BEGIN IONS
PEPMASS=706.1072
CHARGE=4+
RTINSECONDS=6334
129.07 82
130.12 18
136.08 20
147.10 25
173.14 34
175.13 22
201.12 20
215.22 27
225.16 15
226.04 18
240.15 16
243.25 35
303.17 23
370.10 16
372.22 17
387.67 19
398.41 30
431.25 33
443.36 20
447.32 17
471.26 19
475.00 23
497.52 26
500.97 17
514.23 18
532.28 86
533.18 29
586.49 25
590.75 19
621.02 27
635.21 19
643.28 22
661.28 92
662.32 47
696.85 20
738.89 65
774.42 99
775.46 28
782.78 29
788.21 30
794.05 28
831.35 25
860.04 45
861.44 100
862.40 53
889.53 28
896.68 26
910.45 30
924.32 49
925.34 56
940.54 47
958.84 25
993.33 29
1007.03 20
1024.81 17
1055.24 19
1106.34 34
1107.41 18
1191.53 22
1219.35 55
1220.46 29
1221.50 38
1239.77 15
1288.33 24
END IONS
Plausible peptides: {"KQDFDEDDILKELEELSLETQGVK": 0.99}
Modified residues: none; Theoretical neutral mass: 2820.3917 Da; Precursor mass error: +2.8 ppm; Backbone bonds with an ion: 13 of 23; Protein: Eukaryotic translation initiation factor 5B (LOC108709719, A0A8J1MFI4); Location: 46-69; Neutral mass: 2820.400 Da
Peak annotations: {"861.44": "y8+", "774.42": "y7+", "661.28": "y6+", "532.28": "y5+", "129.07": "y1-H2O+ or b2++", "738.89": "b12++", "862.40": "y8+ isotope", "924.32": "b15++", "662.32": "y6+ isotope", "860.04": "b14++", "1106.34": "b9+", "431.25": "y4+", "993.33": "b8+", "533.18": "y5+ isotope", "775.46": "y7+ isotope", "147.10": "y1+", "303.17": "y3+", "643.28": "y6-H2O+", "1191.53": "a10+", "387.67": "y7++", "1107.41": "b9+ isotope", "514.23": "y5-H2O+", "1024.81": "b17++", "372.22": "b3+", "240.15": "b2-NH3+"}

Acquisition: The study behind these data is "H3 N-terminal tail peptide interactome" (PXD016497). Source species: Xenopus laevis. Experimental condition: material: egg extract; extract: biotinylated H3.3 N-terminal tail peptide pull-down, streptavidin beads. The protease used was trypsin. Fragmentation was carried out by HCD, with Orbitrap Fusion as the instrument. Fragments were measured at unit resolution, so match them within 0.5 m/z.